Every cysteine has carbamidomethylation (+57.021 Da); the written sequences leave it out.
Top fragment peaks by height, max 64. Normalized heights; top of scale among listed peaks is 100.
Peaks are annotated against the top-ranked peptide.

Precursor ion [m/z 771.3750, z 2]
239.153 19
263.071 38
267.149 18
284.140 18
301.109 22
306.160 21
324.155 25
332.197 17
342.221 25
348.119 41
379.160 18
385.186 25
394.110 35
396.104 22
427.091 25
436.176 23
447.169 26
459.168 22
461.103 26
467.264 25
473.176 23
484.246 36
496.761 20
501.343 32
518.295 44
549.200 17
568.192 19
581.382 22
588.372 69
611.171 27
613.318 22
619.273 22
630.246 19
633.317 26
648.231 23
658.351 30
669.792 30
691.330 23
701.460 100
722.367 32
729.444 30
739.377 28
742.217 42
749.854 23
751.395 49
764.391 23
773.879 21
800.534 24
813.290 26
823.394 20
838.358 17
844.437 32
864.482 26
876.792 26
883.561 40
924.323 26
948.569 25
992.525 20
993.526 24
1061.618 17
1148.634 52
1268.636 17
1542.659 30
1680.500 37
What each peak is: 501.34 = y4, 588.37 = y5 +S, 701.46 = y6 +L, 800.53 = y7 +V, 1061.62 = y9 +NM(+15.99), 1148.63 = y10 +S, 263.07 = b2 +M(+15.99)D, 394.11 = b3 +M, 742.22 = b6 +SNM(+15.99), 342.22 = y6-H2O^2+, 883.56 = y8-CH4SO, 739.38 = precursor-CH4SO^2+
Proposed sequence: M(+15.99)DMSNM(+15.99)VLSLIQK (probable, 95%)
Mods: oxidation on M1 and oxidation on M6 | Chemical formula: C63H112N16O22S3 | Calculated mass: 1540.7299 Da | Precursor error: +3.6 ppm | Explained intensity: 28% | Bond coverage: 7 of 12 | Order not shown by the fragments: M1-D2, N5-M6, L10-K13

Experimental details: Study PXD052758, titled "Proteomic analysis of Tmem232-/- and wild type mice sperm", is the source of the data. Organism of origin: Mus musculus. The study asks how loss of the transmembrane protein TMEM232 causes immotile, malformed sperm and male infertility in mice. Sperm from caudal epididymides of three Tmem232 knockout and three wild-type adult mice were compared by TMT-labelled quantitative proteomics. Recorded for this sample: material: sperm from caudal epididymis; time: 8 weeks old; multiplexed genotypes: Tmem232 knockout and wild type. Protease: trypsin. The mass spectrometer used for acquisition was timsTOF Pro. Peaks come from MaxQuant's processed lists, in which most multiply charged fragments are given as 1+.